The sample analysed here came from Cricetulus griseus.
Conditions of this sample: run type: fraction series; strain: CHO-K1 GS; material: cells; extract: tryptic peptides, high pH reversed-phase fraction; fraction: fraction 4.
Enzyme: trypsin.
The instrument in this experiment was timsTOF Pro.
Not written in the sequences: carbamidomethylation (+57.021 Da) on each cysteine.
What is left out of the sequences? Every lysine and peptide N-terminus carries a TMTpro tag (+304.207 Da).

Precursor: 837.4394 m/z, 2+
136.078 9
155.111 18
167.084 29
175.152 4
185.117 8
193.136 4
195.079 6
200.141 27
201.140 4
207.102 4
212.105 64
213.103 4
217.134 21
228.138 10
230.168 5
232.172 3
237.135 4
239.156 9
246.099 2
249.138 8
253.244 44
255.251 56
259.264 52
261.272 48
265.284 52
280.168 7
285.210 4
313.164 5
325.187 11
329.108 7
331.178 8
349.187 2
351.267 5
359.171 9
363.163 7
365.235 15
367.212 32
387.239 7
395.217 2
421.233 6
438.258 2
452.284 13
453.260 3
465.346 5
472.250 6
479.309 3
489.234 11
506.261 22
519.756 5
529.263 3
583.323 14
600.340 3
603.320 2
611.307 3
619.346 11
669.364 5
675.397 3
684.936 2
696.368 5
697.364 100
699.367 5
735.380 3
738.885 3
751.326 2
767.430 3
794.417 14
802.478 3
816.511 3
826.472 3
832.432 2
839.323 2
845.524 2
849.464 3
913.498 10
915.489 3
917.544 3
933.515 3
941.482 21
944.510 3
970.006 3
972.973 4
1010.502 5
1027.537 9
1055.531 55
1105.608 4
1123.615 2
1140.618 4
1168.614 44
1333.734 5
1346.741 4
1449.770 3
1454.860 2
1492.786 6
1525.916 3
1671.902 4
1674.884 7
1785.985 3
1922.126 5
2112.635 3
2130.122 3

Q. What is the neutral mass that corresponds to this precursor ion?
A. 1672.864 Da, where the mass equals 2 times (m/z − 1.00728).

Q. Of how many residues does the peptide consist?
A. A total of 11 residues.

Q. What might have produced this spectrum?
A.
- FMNPFNLPNLY - 99%

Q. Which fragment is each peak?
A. imm. Y (136.08) | internal-NLP (325.19) | internal-NPF (359.17) | b1 (452.28) | y4-NH3 (489.23) | y4 (506.26) | b2 (583.32) | y5 (619.35) | a3 (669.36) | b3 (697.36) | b4 (794.42) | a5 (913.50) | b5 (941.48) | a6 (1027.54) | b6 (1055.53) | a7 (1140.62) | b7 (1168.61) | b10 (1492.79)

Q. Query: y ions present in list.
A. y4 and y5.

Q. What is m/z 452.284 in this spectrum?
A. Peak m/z 452.284 -> b1: the first residue (F), charge 1+.

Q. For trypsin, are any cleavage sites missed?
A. No missed sites.

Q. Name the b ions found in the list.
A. b1, b2, b3, b4, b5, b6, b7 and b10.